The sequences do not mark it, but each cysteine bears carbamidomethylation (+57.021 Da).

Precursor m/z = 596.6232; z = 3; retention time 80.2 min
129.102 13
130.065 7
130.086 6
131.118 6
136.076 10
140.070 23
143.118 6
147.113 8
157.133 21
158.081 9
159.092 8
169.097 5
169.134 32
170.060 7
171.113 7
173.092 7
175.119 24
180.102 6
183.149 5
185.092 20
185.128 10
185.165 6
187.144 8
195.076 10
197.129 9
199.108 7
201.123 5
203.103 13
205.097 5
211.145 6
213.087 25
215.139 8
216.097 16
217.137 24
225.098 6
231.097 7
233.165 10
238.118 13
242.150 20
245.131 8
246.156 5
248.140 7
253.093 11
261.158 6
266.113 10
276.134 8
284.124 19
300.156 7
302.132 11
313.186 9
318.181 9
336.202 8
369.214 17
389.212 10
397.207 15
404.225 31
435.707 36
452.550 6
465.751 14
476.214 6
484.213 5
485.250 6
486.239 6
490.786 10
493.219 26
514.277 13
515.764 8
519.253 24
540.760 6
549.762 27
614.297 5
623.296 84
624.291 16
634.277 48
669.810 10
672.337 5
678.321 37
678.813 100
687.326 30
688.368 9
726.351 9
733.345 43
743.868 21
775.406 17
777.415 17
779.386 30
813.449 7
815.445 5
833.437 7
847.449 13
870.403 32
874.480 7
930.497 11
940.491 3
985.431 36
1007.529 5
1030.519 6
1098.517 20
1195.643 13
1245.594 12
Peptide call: ETALQFLDHVDDSAAR
Estimated probability: 99%
Mods: none | Chemical formula: C76H118N22O28 | Calculated mass: 1786.8486 Da | Precursor error: -0.5 ppm | Matched intensity: 60% | Cleavages seen: 13 of 15 | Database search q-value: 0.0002 | Protein match: Shikimate dehydrogenase (NADP(+)) (aroE, A0A3G8M9K3) | Residues: 72-87
Fragment ions: 175.119 -> y1, 246.156 -> y2, 404.225 -> y4, 519.253 -> y5, 634.277 -> y6, 733.345 -> y7, 870.403 -> y8, 435.707 -> y8^2, 985.431 -> y9, 493.219 -> y9^2, 1098.517 -> y10, 549.762 -> y10^2, 1245.594 -> y11, 623.296 -> y11^2, 687.326 -> y12^2, 743.868 -> y13^2, 779.386 -> y14^2, 231.097 -> b2, 302.132 -> b3, 484.213 -> y9-18^2, 540.760 -> y10-18^2, 614.297 -> y11-18^2, 678.321 -> y12-18^2, 678.813 -> y12-17^2, 213.087 -> b2-18, 284.124 -> b3-18, 397.207 -> b4-18, 672.337 -> b6-18, 203.103 -> a2, 157.133 -> internal AL-28, 173.092 -> internal TA, 185.128 -> internal AL, 225.098 -> internal DH-28, 233.165 -> internal FL-28, 242.150 -> internal LQ, 248.140 -> internal QF-28, 253.093 -> internal DH, 261.158 -> internal FL, 276.134 -> internal QF, 313.186 -> internal ALQ

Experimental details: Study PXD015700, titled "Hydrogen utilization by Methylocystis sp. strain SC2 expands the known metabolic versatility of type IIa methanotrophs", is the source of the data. The sample was prepared from Methylocystis hydrogenophila. Conditions of this sample: strain: SC2; material: cells. Digest: trypsin. The instrument in this experiment was Q Exactive.